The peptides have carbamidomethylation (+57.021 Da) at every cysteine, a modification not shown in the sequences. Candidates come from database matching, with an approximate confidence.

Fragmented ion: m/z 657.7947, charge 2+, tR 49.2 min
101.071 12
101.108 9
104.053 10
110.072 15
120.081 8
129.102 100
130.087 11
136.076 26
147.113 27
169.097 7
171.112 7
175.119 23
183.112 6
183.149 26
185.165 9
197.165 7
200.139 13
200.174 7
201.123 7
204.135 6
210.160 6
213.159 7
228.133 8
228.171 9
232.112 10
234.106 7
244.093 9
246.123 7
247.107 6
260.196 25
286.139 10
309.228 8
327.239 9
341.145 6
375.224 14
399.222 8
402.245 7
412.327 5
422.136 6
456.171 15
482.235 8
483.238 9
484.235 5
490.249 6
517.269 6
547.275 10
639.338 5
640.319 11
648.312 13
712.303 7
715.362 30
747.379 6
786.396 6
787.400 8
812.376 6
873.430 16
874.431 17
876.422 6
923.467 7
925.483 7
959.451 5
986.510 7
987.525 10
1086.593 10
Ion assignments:
m/z 101.071: a1
m/z 104.053: immonium M
m/z 136.076: immonium Y
m/z 175.119: y1
m/z 402.245: y3
m/z 422.136: b3-NH3
m/z 517.269: y4
m/z 648.312: y5
m/z 747.379: y6
m/z 876.422: y7
Candidates, best first: {"QYM(+15.99)EVMDQVR": "99%"}
Mods: oxidation on M3
Molecular formula: C54H87N15O19S2
Mass error: +0.3 ppm
Intensity explained: 15%
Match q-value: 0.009
Order not shown by the fragments: Q1-M3, Q8-V9

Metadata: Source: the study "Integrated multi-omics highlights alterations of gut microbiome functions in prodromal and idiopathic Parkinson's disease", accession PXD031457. Fecal proteins reduced (DTT), alkylated (iodoacetamide), SP3 bead clean-up, trypsin digestion, two peptide elution fractions; nanoLC on Acclaim PepMap C18 coupled via TriVersa NanoMate to Q Exactive HF, full MS 350-1550 m/z at 120,000 resolution, label-free. Proteins were cut into peptides with trypsin. Tandem mass spectra were obtained on Q Exactive HF.